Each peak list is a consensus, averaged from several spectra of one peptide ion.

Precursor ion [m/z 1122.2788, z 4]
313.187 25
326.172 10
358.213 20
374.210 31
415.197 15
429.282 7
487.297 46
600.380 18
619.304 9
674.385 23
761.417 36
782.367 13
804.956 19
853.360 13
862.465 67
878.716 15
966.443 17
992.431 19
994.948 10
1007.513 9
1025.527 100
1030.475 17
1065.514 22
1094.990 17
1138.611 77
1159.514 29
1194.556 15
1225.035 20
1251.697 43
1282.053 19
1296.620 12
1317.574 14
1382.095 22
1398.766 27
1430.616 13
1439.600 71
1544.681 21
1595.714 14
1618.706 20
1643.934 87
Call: DLWWHDLVEQASDQHQAEEMNAEDPLFILYTSGSTGKPK
Confidence: 99%
Modifications: none | Chemical formula: C199H293N51O66S | Explained intensity: 78% | Cleavages seen: 24 of 38
Peaks accounted for:
313.187 25 n/a
326.172 10 internal DPL
358.213 20 internal PLF
374.210 31 internal STGK
415.197 15 b3+
429.282 7 y4+
487.297 46 n/a
600.380 18 n/a
619.304 9 n/a
674.385 23 y7+
761.417 36 y8+
782.367 13 n/a
804.956 19 y15++
853.360 13 b6+
862.465 67 y9+
878.716 15 b22+++
966.443 17 b7+
992.431 19 b25+++
994.948 10 b16++
1007.513 9 y10-H2O+
1025.527 100 y10+
1030.475 17 b17++
1065.514 22 b8+
1094.990 17 b18++
1138.611 77 y11+
1159.514 29 b19++
1194.556 15 b9+
1225.035 20 b20++
1251.697 43 y12+
1282.053 19 b21++
1296.620 12 n/a
1317.574 14 b22++
1382.095 22 b23++
1398.766 27 y13+
1430.616 13 n/a
1439.600 71 b24++
1544.681 21 b26++
1595.714 14 b13+
1618.706 20 n/a
1643.934 87 n/a

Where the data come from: The sample was sourced from Escherichia coli. The data were collected using HCD fragmentation.